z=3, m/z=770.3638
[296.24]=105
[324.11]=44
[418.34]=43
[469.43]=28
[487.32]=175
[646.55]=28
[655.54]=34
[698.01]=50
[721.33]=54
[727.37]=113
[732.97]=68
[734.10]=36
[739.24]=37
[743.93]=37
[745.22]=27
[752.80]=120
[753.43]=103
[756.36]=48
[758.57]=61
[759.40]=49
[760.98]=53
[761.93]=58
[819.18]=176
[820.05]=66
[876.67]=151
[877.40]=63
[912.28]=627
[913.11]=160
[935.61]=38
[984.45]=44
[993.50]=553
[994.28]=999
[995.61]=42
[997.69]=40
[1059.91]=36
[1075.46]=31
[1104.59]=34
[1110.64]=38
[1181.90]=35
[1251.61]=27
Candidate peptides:
1) C(cam)YYADTAAVIFVVDSTDKDR - 0.99
Chemical formula: C101H153N25O35S
Calculated monoisotopic mass: 2308.0682 Da
Mass error: +0.6 ppm
Share of listed intensity explained: 46%
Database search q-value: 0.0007
From protein: ADP-ribosylation factor-like protein 1 (ARL1, P38116)
Neutral mass: 2308.070 Da
Annotation: [(296.24, "a2"), (324.11, "b2"), (418.34, "y3"), (487.32, "b3"), (721.33, "y6"), (732.97, "y13++"), (756.36, "b6-H2O"), (819.18, "y15++"), (876.67, "y16++"), (912.28, "y17++"), (935.61, "y8"), (993.50, "y18++")]

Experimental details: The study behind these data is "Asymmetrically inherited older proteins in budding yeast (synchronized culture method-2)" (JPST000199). Source organism: Saccharomyces cerevisiae. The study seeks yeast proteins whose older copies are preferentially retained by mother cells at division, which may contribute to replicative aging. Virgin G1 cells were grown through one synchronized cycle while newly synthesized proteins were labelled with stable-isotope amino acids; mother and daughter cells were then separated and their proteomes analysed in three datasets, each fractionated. Recorded for this sample: run type: fraction series; material: daughter cells; time: one synchronized cell cycle from virgin G1 cells; fraction: 2. The digestion used trypsin. What were the spectra measured on? LTQ Orbitrap. Fragment tolerance: 0.5 m/z.